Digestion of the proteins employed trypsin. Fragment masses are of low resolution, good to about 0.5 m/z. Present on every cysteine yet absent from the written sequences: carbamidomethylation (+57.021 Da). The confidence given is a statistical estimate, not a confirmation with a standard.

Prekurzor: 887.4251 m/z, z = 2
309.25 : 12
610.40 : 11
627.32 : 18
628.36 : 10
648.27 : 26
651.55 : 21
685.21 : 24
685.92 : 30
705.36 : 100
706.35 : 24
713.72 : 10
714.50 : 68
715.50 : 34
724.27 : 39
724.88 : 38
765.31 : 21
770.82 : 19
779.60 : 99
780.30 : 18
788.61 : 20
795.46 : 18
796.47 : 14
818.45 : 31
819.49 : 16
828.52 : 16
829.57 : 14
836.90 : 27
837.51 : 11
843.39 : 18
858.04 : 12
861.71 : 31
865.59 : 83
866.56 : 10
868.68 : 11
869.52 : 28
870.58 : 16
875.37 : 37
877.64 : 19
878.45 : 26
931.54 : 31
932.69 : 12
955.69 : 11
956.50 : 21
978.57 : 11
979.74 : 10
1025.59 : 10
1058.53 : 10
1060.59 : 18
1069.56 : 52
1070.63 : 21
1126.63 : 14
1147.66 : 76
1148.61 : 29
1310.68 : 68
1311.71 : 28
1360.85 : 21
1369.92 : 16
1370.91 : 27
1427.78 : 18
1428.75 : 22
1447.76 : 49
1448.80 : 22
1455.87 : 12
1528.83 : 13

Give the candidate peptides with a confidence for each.
TPQHYSELLGGSEEAR
Confidence in the match: 99%
Other contenders: none in contention

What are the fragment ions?
  648.27 y6
  705.36 y7
  818.45 y8
  931.54 y9
  1060.59 y10
  1147.66 y11
  1310.68 y12
  1447.76 y13
  724.27 y13(2+)
  788.61 y14(2+)
  836.90 y15(2+)
  627.32 b5
  714.50 b6
  843.39 b7
  956.50 b8
  1069.56 b9
  1126.63 b10
  1528.83 b14
  779.60 y14-H2O(2+)
  309.25 b3-H2O
  610.40 b5-NH3
  878.45 prec-H2O(2+)
  706.35 y7+i
  715.50 b6+i
  819.49 y8+i
  932.69 y9+i
  1070.63 b9+i
  1148.61 y11+i
  1311.71 y12+i
  1448.80 y13+i

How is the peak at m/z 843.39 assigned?
The ion b7 accounts for m/z 843.39: the first 7 residues (TPQHYSE), charge 1+.